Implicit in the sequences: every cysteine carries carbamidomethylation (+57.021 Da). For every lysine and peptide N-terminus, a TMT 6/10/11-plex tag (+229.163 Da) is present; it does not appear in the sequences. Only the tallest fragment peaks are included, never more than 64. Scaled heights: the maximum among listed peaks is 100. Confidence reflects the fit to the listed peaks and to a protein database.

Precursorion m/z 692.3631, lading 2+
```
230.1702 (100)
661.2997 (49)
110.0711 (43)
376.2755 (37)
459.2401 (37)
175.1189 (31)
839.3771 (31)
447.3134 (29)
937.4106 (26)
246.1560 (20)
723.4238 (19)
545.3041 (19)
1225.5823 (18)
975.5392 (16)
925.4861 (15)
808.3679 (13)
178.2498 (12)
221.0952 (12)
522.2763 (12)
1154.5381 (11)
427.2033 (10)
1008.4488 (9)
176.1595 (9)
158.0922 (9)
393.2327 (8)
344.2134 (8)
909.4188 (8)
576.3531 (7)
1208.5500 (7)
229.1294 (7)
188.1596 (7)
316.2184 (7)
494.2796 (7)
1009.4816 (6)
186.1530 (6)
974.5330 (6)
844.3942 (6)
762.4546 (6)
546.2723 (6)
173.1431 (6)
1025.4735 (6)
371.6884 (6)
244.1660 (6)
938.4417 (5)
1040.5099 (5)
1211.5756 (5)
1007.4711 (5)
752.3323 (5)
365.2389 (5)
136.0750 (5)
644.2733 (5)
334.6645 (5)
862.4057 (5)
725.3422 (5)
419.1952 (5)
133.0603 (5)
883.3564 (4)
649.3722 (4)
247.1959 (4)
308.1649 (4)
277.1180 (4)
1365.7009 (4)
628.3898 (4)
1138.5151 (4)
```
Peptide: NDSDFEAK
P(correct): 99%
Close rivals: none found
Theoretical neutral mass: 1382.7084 Da; Mass error: +2.4 ppm; Explained intensity: 47%; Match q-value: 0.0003; Protein match: Ubiquitin-associated protein 2 (UBAP2, Q5T6F2); Position in protein: 49-56; Protein's organism: Homo sapiens; Neutral mass: 1382.712 Da; Order not shown by the fragments: none
Annotation:
y_1 376.28
y_2 447.31
y_3 576.35
y_4 723.42
y_6 925.49
y_7 1040.51
b_1 344.21
b_2 459.24
b_3 546.27
b_4 661.30
b_5 808.37
b_6 937.41
b_7 1008.45
b_4-NH3 644.27
a_1 316.22
a_6 909.42
cleaved tag 230.17

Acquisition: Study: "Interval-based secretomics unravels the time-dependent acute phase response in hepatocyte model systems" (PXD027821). Taxon: Homo sapiens. Experimental condition: material: secretome (cell culture supernatant). The digesting enzyme was trypsin. Instrument: Q Exactive.